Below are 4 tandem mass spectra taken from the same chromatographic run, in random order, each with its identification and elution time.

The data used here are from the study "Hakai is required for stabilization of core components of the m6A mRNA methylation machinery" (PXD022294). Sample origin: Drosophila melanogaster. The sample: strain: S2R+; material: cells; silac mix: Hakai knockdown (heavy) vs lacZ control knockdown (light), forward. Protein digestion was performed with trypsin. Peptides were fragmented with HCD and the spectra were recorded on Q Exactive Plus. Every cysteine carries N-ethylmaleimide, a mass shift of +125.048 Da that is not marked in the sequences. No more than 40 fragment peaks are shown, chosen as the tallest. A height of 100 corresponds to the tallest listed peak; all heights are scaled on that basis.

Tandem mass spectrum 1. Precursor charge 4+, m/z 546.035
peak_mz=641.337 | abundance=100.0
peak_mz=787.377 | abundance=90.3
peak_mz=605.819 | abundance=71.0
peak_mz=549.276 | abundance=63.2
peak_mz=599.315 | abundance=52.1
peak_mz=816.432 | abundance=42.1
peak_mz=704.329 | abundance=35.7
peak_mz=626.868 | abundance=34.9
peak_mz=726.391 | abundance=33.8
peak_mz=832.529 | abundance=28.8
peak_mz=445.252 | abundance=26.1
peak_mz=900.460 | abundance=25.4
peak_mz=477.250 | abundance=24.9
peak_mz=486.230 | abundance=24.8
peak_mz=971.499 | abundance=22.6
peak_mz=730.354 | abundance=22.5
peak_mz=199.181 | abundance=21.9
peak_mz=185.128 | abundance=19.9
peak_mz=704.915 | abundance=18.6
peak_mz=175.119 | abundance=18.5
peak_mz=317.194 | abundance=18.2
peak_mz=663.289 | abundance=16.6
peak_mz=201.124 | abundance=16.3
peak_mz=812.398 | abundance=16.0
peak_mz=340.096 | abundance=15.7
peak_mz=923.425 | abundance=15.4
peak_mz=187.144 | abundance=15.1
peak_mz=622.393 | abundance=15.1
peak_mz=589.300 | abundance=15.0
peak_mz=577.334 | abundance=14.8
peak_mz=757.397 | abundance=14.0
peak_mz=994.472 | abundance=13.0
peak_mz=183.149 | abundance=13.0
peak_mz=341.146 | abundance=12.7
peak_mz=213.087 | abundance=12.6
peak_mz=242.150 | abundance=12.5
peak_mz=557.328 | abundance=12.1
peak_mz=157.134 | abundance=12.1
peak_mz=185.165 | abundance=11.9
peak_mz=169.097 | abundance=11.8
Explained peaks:
* 175.119 = y1 +R
* 317.194 = y3 +AA
* 445.252 = y4 +Q
* 816.432 = y8
* 477.250 = y9++ +H
* 549.276 = y11++ +GS
* 605.819 = y12++ +I
* 641.337 = y13++ +A
* 726.391 = y15++ +GL
* 486.230 = b4
* 599.315 = b5 +L
* 730.354 = b6 +M
* 787.377 = b7 +G
* 900.460 = b8 +L
* 971.499 = b9 +A
* 812.398 = b16++
* 157.134 = int(LA-CO)
* 185.128 = int(LA)
* 242.150 = int(IQ)
Ranked matches:
1. VRDDLMGLAIGSHGSNIQAAR | 0.99
Retention time: 85.5 min

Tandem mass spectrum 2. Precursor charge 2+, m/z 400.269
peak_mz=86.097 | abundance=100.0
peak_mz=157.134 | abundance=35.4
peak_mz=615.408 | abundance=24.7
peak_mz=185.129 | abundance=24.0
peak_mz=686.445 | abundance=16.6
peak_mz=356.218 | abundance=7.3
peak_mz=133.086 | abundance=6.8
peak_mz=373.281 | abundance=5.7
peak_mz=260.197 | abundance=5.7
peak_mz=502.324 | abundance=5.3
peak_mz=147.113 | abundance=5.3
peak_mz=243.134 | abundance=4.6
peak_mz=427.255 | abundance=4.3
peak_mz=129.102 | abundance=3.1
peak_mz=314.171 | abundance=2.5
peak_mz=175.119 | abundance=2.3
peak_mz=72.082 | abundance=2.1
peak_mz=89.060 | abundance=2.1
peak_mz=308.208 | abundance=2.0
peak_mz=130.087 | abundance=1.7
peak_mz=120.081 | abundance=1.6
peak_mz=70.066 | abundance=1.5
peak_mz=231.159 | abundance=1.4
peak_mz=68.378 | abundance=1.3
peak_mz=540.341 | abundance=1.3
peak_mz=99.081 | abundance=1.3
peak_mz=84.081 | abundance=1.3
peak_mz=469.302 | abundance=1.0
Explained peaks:
* 147.113 = y1 +K
* 260.197 = y2 +L
* 373.281 = y3 +L
* 502.324 = y4 +E
* 615.408 = y5 +L
* 308.208 = y5++
* 686.445 = y6 +A
* 185.129 = b2 +LA
* 427.255 = b4 +LE
* 540.341 = b5 +L
* 129.102 = y1-H2O
* 130.087 = y1-NH3
* 157.134 = a2
* 243.134 = int(LE)
* 314.171 = int(ALE)
* 356.218 = int(LEL)
* 469.302 = int(LELL)
* 84.081 = imm K-NH3
* 86.097 = imm L/I
Ranked matches:
1. LALELLK | 0.99
Retention time: 95.4 min

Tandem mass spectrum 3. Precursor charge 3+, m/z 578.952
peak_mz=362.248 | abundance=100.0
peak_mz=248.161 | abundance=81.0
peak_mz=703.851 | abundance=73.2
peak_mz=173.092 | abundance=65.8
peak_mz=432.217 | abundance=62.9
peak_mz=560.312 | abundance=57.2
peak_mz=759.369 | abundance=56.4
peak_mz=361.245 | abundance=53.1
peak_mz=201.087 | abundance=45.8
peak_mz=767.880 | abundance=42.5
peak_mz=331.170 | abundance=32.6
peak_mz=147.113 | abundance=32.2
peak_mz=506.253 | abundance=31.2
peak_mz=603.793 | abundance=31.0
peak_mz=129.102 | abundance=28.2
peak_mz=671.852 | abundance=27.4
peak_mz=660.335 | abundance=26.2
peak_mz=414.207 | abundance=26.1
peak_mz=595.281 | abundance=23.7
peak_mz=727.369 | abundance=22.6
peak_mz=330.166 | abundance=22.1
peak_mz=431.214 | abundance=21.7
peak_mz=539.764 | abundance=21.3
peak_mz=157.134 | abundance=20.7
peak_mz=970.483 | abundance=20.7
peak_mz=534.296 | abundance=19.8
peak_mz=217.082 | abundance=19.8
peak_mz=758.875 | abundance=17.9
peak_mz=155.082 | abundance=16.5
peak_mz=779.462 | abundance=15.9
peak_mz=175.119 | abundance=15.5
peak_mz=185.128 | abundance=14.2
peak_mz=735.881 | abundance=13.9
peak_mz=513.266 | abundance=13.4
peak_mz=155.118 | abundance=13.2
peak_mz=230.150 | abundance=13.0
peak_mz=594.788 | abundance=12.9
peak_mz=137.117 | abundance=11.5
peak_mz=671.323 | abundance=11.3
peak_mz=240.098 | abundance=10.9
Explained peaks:
* 175.119 = y1 +R
* 539.764 = y8++
* 603.793 = y9++ +Q
* 660.335 = y10++ +L
* 703.851 = y11++ +S
* 767.880 = y12++ +Q
* 201.087 = b2 +AE
* 595.281 = b10++
* 594.788 = y9-H2O++
* 671.852 = y11-CH4SO++
* 735.881 = y12-CH4SO++
* 758.875 = y12-H2O++
* 759.369 = y12-NH3++
* 173.092 = a2
Ranked matches:
1. AEQSLQEM(+15.99)QKELER | 0.99
Retention time: 41.1 min

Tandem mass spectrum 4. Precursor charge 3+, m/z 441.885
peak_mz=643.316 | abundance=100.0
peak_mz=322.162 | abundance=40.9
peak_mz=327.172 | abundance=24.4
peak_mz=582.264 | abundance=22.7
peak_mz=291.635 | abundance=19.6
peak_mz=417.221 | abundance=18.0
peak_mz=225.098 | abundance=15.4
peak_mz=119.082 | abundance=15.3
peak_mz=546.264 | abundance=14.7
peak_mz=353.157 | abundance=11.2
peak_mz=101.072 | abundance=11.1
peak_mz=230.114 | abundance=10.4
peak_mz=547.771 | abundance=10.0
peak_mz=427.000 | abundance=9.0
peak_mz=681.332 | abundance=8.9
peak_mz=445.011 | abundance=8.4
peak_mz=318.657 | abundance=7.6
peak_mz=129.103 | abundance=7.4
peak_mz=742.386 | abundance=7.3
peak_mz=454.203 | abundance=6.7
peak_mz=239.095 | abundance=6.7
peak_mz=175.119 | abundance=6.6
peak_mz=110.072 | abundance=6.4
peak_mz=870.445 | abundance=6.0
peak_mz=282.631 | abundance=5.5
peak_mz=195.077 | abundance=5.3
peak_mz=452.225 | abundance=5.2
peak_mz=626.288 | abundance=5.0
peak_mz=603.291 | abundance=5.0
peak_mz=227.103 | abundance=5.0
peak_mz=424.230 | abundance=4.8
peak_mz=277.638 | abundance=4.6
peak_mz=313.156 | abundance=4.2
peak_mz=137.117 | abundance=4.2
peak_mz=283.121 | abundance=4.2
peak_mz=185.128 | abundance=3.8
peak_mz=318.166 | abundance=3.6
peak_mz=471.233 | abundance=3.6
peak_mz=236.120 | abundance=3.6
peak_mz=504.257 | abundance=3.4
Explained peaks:
* 175.119 = y1 +R
* 417.221 = y3 +QN
* 546.264 = y4 +E
* 643.316 = y5 +P
* 322.162 = y5++
* 742.386 = y6 +V
* 870.445 = y7 +Q
* 504.257 = y8++ +H
* 547.771 = y9++ +S
* 230.114 = b2 +TQ
* 454.203 = b4 +SH
* 582.264 = b5 +Q
* 291.635 = b5++
* 681.332 = b6 +V
* 626.288 = y5-NH3
* 313.156 = y5-H2O++
* 603.291 = y10-NH3++
* 282.631 = b5-H2O++
* 283.121 = b5-NH3++
* 225.098 = int(SH)
* 227.103 = int(PE)
* 353.157 = int(QSH)
* 452.225 = int(SHQV)
* 101.072 = imm Q
* 110.072 = imm H
Ranked matches:
1. TQSHQVPEQNR | 0.99
Retention time: 11.1 min